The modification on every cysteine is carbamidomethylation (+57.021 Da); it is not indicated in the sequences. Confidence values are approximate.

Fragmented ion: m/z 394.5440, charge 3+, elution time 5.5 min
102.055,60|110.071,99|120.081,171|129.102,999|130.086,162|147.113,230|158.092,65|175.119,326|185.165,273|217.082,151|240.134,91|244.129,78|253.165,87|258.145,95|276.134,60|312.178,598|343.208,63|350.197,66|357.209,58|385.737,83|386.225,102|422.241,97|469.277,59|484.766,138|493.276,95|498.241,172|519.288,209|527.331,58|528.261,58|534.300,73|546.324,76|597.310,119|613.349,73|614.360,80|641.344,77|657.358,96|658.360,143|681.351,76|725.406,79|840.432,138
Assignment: DEKKSTAFQK - 0.99
Modifications: none | Monoisotopic mass: 1180.6088 Da | Error: +1.2 ppm | Intensity explained: 38% | Cleavages seen: 5 of 9 | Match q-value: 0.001 | Measured neutral mass: 1180.610 Da
Fragment annotation: 102.055 = imm(E) | 120.081 = imm(F) | 129.102 = y_1-H2O | 130.086 = y_1-NH3 | 147.113 = y_1 | 217.082 = a_2 | 258.145 = y_2-NH3 | 422.241 = y_3 | 469.277 = y_8++ | 493.276 = y_4 | 681.351 = y_6

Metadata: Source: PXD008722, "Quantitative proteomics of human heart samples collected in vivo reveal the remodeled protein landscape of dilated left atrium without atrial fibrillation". Organism: Homo sapiens. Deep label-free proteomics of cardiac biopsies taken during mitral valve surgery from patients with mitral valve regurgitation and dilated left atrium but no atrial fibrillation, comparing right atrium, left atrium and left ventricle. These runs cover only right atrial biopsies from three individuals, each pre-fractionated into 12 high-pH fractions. Sample conditions: material: right atrium biopsy; clinical group: mitral valve regurgitation; fraction: 8. Proteins were subjected to digestion with trypsin. Tandem mass spectra were obtained on Q Exactive by means of HCD fragmentation.